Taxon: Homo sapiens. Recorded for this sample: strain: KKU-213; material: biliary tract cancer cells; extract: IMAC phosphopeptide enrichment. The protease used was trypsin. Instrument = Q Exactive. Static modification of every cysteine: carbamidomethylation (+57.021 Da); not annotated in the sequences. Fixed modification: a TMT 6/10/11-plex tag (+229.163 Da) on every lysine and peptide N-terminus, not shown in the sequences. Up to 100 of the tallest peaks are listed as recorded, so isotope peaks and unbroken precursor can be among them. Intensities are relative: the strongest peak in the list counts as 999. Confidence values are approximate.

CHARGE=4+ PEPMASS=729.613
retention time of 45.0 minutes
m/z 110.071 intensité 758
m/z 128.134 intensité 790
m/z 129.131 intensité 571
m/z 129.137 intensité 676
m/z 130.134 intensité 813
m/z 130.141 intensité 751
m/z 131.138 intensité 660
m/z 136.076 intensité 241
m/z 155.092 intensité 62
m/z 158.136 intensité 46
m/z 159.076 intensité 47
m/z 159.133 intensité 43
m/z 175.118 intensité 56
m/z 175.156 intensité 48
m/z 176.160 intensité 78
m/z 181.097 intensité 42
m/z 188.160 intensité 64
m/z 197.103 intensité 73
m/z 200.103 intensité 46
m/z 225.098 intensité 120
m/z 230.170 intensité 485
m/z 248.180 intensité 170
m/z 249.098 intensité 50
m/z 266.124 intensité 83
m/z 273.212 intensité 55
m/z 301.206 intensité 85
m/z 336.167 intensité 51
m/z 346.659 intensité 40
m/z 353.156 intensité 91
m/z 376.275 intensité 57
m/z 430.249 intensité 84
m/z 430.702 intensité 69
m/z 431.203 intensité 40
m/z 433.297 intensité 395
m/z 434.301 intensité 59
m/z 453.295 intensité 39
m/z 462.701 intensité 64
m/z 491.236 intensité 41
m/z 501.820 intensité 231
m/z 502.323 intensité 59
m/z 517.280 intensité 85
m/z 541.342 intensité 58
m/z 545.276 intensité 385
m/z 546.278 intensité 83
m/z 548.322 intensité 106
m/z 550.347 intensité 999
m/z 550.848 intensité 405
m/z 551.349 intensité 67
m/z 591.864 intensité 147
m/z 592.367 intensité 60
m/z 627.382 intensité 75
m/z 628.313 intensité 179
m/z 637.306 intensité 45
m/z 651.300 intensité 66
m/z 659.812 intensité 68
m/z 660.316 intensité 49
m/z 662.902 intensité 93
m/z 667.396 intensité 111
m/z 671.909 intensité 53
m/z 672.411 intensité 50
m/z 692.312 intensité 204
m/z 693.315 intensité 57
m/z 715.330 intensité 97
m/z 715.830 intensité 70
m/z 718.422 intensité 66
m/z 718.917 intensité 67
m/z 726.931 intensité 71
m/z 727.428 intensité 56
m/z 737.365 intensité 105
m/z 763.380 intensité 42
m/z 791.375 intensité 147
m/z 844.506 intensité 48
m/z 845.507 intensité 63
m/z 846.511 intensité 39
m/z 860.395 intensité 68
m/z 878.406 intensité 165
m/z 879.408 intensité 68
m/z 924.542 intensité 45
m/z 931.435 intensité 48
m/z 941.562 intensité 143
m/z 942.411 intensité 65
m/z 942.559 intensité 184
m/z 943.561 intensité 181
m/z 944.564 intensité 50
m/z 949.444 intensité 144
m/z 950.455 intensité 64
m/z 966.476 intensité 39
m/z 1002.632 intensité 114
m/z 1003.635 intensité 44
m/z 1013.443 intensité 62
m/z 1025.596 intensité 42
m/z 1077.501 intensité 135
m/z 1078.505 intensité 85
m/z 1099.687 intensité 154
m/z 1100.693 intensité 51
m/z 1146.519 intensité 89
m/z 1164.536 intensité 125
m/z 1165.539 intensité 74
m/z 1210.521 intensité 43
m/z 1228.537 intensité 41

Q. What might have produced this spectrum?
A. {"AEDM[Oxidation]YSAQSHQAAT[Phospho]PPKDGK": "99%"}

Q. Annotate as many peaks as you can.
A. 550.347 y6++, 130.134 reporter ion, 128.134 reporter ion, 110.071 immonium H, 130.141 reporter ion, 129.137 reporter ion, 131.138 reporter ion, 129.131 reporter ion, 230.170 intact tag, 550.848 y6++ M+1, 433.297 y2, 545.276 b3, 136.076 immonium Y, 501.820 y5++, 692.312 b4, 628.313 b4-CH4SO, 878.406 b6-CH4SO, 1099.687 y6, 591.864 y7-H3PO4++, 791.375 b5-CH4SO, 949.444 b7-CH4SO, 1077.501 b8-CH4SO, 1164.536 b9-CH4SO, 225.098 int. SH, 1002.632 y5, 667.396 int. PPKD, 548.322 y3, 662.902 y9-H3PO4++, 353.156 int. QSH, 517.280 a3, 301.206 b1, 1078.505 b8-CH4SO M+1, 430.249 b2, 546.278 b3 M+1, 266.124 int. HQ, 627.382 y8-H3PO4++, 1165.539 b9-CH4SO M+1, 197.103 int. SH-CO, 726.931 y10-H3PO4++, 879.408 b6-CH4SO M+1, 551.349 y6++ M+2, 942.411 b6, 950.455 b7-CH4SO M+1, 1013.443 b7, 592.367 y7-H3PO4++ M+1, 434.301 y2 M+1, 502.323 y5++ M+1, 541.342 y6-H2O++, 376.275 y1, 693.315 b4 M+1, 727.428 y10-H3PO4++ M+1, 273.212 a1, 1100.693 y6 M+1, 159.076 int. SA, 200.103 int. AQ, 1003.635 y5 M+1, 1210.521 b9-H2O, 1228.537 b9, 453.295 y4++

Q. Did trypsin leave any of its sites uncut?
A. Missed after K17; count 1.

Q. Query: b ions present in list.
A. b1, b2, b3, b4, b6, b7 and b9.